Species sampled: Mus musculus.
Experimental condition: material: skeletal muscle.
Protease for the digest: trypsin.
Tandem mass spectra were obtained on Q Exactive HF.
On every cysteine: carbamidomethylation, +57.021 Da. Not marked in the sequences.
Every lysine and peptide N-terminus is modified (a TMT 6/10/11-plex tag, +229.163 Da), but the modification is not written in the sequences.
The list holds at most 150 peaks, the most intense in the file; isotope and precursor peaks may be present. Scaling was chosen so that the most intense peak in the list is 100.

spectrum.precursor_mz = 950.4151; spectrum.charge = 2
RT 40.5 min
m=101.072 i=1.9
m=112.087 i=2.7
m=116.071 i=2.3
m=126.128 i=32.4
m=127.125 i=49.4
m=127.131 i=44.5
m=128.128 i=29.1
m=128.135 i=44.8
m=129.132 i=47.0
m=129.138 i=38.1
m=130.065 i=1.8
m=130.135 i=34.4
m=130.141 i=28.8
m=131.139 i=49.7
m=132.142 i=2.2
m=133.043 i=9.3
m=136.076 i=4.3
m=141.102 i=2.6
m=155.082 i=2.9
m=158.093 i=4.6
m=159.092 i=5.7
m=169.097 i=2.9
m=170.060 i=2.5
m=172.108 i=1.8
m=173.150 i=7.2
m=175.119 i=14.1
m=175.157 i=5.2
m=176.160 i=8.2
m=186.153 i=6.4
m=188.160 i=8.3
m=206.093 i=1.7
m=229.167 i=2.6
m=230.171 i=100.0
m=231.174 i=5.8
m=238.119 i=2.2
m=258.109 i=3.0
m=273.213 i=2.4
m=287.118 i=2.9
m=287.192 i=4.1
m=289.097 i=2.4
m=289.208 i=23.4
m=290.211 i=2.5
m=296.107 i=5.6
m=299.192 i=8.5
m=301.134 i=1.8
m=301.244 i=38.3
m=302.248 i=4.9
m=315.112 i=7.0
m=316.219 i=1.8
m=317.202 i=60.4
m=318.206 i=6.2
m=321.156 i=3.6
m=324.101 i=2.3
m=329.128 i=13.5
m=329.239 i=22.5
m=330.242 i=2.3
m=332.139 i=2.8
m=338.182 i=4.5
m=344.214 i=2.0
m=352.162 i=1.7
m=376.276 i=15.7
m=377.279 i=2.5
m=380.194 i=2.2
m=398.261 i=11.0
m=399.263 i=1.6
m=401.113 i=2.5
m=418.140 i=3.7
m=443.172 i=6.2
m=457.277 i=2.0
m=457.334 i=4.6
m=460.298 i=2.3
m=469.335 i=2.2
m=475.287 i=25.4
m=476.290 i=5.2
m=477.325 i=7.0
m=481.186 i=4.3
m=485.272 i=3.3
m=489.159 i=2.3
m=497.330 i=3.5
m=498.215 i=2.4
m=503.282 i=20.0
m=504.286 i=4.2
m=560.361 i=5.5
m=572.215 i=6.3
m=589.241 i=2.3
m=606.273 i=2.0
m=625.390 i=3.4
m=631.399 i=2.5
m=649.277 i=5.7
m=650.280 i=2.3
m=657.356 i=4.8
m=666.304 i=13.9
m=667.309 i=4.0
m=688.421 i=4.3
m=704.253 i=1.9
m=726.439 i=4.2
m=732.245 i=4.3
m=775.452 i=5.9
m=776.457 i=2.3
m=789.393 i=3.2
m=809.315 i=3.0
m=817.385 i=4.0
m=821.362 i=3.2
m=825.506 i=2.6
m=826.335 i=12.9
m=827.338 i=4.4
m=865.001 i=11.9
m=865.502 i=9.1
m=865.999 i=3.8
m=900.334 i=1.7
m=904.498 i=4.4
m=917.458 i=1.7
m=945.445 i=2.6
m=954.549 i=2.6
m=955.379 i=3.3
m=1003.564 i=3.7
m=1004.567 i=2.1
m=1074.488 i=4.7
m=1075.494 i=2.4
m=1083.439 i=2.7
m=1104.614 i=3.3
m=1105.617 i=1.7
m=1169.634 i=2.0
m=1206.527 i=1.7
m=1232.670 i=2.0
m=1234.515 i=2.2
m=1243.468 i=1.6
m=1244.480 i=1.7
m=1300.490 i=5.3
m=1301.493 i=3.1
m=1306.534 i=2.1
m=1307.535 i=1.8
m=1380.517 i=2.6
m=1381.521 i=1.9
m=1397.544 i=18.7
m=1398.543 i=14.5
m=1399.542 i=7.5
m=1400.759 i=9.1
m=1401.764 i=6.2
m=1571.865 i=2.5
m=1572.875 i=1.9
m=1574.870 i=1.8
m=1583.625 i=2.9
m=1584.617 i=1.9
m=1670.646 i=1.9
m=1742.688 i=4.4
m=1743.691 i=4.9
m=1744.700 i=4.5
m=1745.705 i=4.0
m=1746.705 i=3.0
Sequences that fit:
1. SWPGCQECPACYR: 0.99
Intensity explained: 71%; Organism: Mus musculus; Measured neutral mass: 1898.816 Da; Stretches of unproven order: P9-A10
Identified fragments:
230.171 cleaved tag
317.202 b1
131.139 reporter
127.125 reporter
129.132 reporter
128.135 reporter
127.131 reporter
129.138 reporter
130.135 reporter
126.128 reporter
128.128 reporter
130.141 reporter
475.287 a2
289.208 a1
503.282 b2
1397.544 y11
1398.543 y11+i
175.119 y1
666.304 y5
329.128 int. CPA
826.335 y6
133.043 immonium C(cam)
1399.542 y11+2i
315.112 int. PGC
572.215 int. PGCQE
443.172 int. PGCQ
318.206 b1+i
231.174 cleaved tag+i
159.092 immonium W
649.277 y5-NH3
1300.490 y10
476.290 a2+i
657.356 b4
1074.488 b7
158.093 y1-NH3
338.182 y2
827.338 y6+i
481.186 y3-NH3
732.245 int. PGCQEC
136.076 immonium Y
504.286 b2+i
817.385 b5
667.309 y5+i
418.140 int. CQE
321.156 y2-NH3
485.272 b2-H2O
955.379 y7
789.393 a5
1301.493 y10+i
809.315 y6-NH3
1583.625 y12
112.087 immonium R-NH3
1083.439 y8
1380.517 y11-NH3
945.445 b6
290.211 a1+i
1075.494 b7+i
498.215 y3
489.159 int. CPAC
650.280 y5-NH3+i
132.142 reporter+i
1234.515 b8
101.072 immonium Q
1381.521 y11-NH3+i
1584.617 y12+i
1244.480 y9+i
1206.527 a8
1243.468 y9